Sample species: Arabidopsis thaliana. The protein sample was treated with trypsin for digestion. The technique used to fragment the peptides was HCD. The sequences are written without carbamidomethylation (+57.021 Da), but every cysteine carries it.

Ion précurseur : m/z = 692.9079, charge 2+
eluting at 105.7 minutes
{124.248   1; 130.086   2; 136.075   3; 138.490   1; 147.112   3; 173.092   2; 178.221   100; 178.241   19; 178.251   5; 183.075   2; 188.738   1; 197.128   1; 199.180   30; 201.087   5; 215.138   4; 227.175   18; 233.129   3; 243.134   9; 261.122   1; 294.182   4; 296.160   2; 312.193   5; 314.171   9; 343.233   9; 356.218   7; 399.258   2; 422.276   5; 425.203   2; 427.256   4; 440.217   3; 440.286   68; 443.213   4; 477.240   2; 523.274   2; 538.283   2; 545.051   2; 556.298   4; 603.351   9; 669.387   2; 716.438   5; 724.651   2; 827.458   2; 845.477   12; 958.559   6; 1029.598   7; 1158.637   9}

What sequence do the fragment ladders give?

Neutral mass 1383.801 Da (precursor m/z 692.9079, 2+).

y ladder from the C-terminus, baseline water + proton = 19.018:
y1 147.112: +128.094 = K
y3 343.233: +196.121 = a gap that fits P + V (order open)
y4 440.286: +97.053 = P
y5 603.351: +163.065 = Y
y6 716.438: +113.087 = L/I
y7 845.477: +129.039 = E
y8 958.559: +113.082 = L/I
y9 1029.598: +71.039 = A
y10 1158.637: +129.039 = E
Last y ion to MH+: 226.17 = maybe L/I + L/I

b series from the N-terminal end, starting value H+ (1.007):
b2 227.175: +226.168 = maybe L/I + L/I
b3 356.218: +129.043 = E
b4 427.256: +71.038 = A
b6 669.387: +242.131 = a gap that fits E + L/I, or K + N (order open)

Combined: (226.168 Da)EALELYP(196.121 Da)K. These steps give only the mass of each gap. L is written for L/I.

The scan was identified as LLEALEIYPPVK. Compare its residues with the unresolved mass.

The gap of 226.168 is LL, calculated 226.168.
The gap of 196.121 is PV, calculated 196.121.
Calculated mass 1383.801 Da; observed 1383.801 Da.

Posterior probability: 99%
Peak annotations: 147.112 y1 +K, 343.233 y3 +PV, 440.286 y4 +P, 603.351 y5 +Y, 716.438 y6 +I, 845.477 y7 +E, 958.559 y8 +L, 1029.598 y9 +A, 1158.637 y10 +E, 227.175 b2 +LL, 356.218 b3 +E, 427.256 b4 +A, 669.387 b6 +LE, 130.086 y1-NH3, 422.276 y4-H2O, 827.458 y7-H2O, 199.180 a2, 399.258 a4, 173.092 internal-EA-CO, 183.075 internal-EA-H2O, 197.128 internal-PV, 201.087 internal-EA, 215.138 internal-LE-CO, 233.129 internal-YP-CO, 243.134 internal-LE, 261.122 internal-YP, 294.182 internal-PPV, 296.160 internal-LEA-H2O, 314.171 internal-LEA, 443.213 internal-EALE, 136.075 imm. Y